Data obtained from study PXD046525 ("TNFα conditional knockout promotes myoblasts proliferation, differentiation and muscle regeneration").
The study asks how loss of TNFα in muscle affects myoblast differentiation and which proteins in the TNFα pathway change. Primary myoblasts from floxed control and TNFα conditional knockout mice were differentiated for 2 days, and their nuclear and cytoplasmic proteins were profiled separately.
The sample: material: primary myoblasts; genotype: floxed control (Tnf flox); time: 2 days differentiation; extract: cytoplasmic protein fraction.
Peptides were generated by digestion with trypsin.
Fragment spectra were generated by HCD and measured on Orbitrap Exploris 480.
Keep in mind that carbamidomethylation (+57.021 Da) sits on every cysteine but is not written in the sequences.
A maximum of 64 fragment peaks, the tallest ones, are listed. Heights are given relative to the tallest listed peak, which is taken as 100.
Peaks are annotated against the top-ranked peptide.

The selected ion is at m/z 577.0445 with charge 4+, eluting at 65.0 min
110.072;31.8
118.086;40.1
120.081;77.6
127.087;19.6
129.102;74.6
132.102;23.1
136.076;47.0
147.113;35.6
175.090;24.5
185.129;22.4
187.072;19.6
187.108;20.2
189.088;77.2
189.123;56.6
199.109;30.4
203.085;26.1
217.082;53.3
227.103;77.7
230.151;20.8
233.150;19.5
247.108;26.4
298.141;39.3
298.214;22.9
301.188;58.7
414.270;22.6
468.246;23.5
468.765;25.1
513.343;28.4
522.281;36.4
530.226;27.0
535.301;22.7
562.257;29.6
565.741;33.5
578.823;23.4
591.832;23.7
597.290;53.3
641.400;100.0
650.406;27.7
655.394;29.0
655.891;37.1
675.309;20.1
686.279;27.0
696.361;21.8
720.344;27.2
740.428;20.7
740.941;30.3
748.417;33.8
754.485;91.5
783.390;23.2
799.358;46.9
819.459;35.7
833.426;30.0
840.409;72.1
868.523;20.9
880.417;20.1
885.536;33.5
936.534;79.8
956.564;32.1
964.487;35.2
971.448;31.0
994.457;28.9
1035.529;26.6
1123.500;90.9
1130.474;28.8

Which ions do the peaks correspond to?
y1 +K: 147.113
y3 +GP: 301.188
y4 +L: 414.270
y5 +V: 513.343
y6 +Q: 641.400
y7 +L: 754.485
y8 +M: 885.536
y9 +A: 956.564
y11++ +PE: 591.832
b5: 535.301
b8 +SEE: 880.417
b10 +GG: 994.457
b11 +E: 1123.500
b11++: 562.257
b13++ +PE: 675.309
y1-H2O: 129.102
int(PEA): 298.141
imm(H): 110.072

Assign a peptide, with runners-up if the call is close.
{"AQVHVSEEGGEPEAMLQVLGPK": 0.99}

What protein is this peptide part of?
Gelsolin (Gsn, P13020), residues 254 to 275.

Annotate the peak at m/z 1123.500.
The m/z 1123.500 peak is b11, meaning the first 11 residues (AQVHVSEEGGE), charge 1+.

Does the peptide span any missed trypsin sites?
No, none.